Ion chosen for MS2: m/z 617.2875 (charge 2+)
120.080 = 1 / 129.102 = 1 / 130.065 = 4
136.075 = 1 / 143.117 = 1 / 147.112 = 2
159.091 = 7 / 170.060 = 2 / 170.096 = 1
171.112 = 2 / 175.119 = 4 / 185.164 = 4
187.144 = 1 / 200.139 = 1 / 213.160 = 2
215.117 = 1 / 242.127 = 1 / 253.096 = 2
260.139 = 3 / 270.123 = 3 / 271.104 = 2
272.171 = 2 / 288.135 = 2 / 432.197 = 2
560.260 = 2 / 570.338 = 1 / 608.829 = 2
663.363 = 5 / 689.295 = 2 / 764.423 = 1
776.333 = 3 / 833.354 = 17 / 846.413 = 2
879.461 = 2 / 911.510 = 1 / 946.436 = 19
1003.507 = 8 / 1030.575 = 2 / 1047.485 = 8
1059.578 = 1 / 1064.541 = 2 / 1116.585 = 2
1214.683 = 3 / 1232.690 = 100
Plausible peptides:
1. WTLGSEQC(cam)PR (99%)
Theoretical neutral mass: 1232.5608 Da
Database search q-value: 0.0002
Precursor neutral mass: 1232.560 Da
Ions assigned:
159.091  W immonium
175.119  y1
260.139  a2
270.123  b2-18
272.171  y2
288.135  b2
432.197  y3
560.260  y4
689.295  y5
776.333  y6
833.354  y7
946.436  y8
1047.485  y9

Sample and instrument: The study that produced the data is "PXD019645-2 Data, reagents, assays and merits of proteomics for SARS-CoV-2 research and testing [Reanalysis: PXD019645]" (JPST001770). Cleavage enzyme: trypsin. Acquisition instrument: Orbitrap Fusion Lumos.